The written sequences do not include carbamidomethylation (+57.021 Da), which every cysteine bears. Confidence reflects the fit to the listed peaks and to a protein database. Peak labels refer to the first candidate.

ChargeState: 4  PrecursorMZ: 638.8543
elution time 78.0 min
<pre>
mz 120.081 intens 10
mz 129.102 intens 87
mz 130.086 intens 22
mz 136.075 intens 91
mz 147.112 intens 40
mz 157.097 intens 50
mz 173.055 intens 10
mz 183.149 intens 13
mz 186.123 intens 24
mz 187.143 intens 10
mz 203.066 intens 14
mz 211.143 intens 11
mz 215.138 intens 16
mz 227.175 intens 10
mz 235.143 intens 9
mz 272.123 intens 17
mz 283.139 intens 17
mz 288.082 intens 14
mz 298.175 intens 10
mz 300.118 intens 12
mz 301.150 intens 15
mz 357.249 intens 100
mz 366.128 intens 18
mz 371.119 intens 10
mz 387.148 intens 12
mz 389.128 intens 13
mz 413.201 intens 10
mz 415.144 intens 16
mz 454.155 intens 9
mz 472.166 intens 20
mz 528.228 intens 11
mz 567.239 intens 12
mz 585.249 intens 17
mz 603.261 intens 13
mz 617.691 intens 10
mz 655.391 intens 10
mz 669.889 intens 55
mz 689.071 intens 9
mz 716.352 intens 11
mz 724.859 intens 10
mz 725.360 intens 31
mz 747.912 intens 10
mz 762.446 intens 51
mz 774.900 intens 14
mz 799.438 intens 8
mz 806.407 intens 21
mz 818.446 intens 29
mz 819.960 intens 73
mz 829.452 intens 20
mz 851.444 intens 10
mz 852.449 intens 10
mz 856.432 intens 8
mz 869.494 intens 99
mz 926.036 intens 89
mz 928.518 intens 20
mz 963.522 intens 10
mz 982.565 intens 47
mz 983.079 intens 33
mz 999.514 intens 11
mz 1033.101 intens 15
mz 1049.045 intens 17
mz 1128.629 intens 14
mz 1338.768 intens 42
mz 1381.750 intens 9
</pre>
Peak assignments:
147.112  y1
357.249  y3
829.452  y7
928.518  y8
1128.629  y10
1338.768  y12
669.889  y12^2+
762.446  y14^2+
819.960  y15^2+
869.494  y16^2+
926.036  y17^2+
617.691  y17^3+
655.391  y18^3+
1033.101  y19^2+
689.071  y19^3+
799.438  y22^3+
818.446  y23^3+
157.097  b2
272.123  b3
387.148  b4
130.086  y1-NH3
129.102  a2
173.055  int. GD
183.149  int. PI-CO
186.123  int. GK
187.143  int. TL-CO
211.143  int. PI
215.138  int. TL
227.175  int. LL
288.082  int. GDD
301.150  int. DGK
389.128  int. GDDT
Possible peptides:
* VGDDTTLLVDGKPITVVSNRDPLK (prob. 0.99)
Modified residues: none | Chemical formula: C111H190N30O38 | Monoisotopic mass: 2551.3857 Da | Error: +0.9 ppm | Matched intensity: 65% | Cleavages seen: 16 of 23 | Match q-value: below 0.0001 | Observed mass: 2551.388 Da

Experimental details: This one is from Marchantia polymorpha. The sample: run type: fraction series; material: thallus with rhizoids; pooled conditions: Tak-1, Tak-2, Mpfer-1, Mpmri-1; extract: strong cation exchange fractionation; fraction: SCX fraction 8. The proteins were cleaved with trypsin. Spectra were recorded on Q Exactive Plus using HCD fragmentation.